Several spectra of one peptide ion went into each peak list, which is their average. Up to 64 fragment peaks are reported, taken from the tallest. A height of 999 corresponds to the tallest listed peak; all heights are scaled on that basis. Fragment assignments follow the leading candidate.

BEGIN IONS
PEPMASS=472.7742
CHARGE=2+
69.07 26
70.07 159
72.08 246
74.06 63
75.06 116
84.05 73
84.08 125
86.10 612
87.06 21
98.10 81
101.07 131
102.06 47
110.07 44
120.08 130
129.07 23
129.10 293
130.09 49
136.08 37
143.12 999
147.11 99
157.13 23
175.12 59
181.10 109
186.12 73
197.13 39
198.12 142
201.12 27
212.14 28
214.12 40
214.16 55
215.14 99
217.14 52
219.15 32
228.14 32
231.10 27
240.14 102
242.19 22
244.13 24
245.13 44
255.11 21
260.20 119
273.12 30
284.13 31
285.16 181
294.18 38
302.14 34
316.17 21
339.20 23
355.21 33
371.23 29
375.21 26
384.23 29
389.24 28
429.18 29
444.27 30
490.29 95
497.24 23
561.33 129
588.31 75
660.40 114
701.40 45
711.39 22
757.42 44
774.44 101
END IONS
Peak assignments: 147.11 -> y1 +K | 260.20 -> y2 +L | 389.24 -> y3 +E | 490.29 -> y4 +T | 561.33 -> y5 +A | 660.40 -> y6 +V | 774.44 -> y7 +N | 285.16 -> b2 +(+71.04)-VN | 384.23 -> b3 +V | 129.10 -> y1-H2O | 130.09 -> y1-NH3 | 242.19 -> y2-H2O | 371.23 -> y3-H2O | 757.42 -> y7-NH3 | 143.12 -> a1 | 186.12 -> int NV-CO | 214.12 -> int NV | 231.10 -> int TE | 284.13 -> int ATE-H2O | 302.14 -> int ATE | 72.08 -> imm. V | 74.06 -> imm. T | 84.05 -> imm. E-H2O | 84.08 -> imm. K-NH3 | 86.10 -> imm. L/I | 87.06 -> imm. N | 102.06 -> imm. E
Top hit: (+71.04)-VNVATELK
Match confidence: 99%
Formula: C41H73N11O14; Calculated monoisotopic mass: 943.5338 Da; Intensity explained: 65%; Backbone bonds with an ion: 7 of 7; From protein: D-tagatose-1,6-bisphosphate aldolase subunit KbaY (kbaY, P0AB74); Position in protein: 229-236; Residues the ladder does not order: none

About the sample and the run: The sample was obtained from Escherichia coli. Fragmentation by HCD.